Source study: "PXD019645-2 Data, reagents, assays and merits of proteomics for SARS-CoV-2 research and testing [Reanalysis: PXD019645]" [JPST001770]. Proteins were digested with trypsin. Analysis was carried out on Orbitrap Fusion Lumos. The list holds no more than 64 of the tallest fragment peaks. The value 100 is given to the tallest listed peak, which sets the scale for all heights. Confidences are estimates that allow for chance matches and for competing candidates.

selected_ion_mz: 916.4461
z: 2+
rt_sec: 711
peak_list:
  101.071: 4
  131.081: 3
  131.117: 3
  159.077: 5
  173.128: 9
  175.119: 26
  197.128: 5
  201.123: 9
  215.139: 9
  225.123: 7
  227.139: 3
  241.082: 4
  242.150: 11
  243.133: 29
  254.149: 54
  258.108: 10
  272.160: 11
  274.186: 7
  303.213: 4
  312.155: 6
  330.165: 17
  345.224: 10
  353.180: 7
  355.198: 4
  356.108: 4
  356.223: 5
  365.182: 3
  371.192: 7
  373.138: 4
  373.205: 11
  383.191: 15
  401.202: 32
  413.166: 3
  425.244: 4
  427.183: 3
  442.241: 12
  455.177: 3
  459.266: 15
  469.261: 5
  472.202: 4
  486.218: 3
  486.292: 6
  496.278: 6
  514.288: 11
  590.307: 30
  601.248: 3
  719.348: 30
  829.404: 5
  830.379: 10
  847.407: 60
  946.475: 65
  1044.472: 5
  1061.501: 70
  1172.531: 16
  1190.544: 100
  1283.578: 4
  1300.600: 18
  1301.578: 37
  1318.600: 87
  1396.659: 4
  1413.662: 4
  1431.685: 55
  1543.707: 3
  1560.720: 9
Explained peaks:
175.119,y1
274.186,y2
345.224,y3
459.266,y4
590.307,y5
719.348,y6
847.407,y7
946.475,y8
1061.501,y9
1190.544,y10
1318.600,y11
1431.685,y12
1560.720,y13
159.077,b2
272.160,b3
401.202,b4
514.288,b5
442.241,y4-NH3
829.404,y7-H2O
830.379,y7-NH3
1044.472,y9-NH3
1172.531,y10-H2O
1300.600,y11-H2O
1301.578,y11-NH3
1543.707,y13-NH3
254.149,b3-H2O
383.191,b4-H2O
496.278,b5-H2O
131.081,a2
373.205,a4
486.292,a5
173.128,int(SL-CO)
201.123,int(SL)
215.139,int(LE-CO)
225.123,int(LE-H2O)
242.150,int(LQ)
243.133,int(LE)
258.108,int(QE)
312.155,int(SLE-H2O)
330.165,int(SLE)
353.180,int(ELQ-H2O)
371.192,int(ELQ)
472.202,int(QEDV)
486.218,int(LQED)
101.071,Q immonium
Call: ASLELQEDVQEMNAVR (confidence 0.99)
PTMs: none
Molecular formula: C75H126N22O29S
Calculated mass: 1830.8782 Da
Precursor mass error: -0.3 ppm
Bond coverage: 14 of 15
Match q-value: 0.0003
Observed mass: 1830.878 Da
Residues whose order the peaks leave open: A1-S2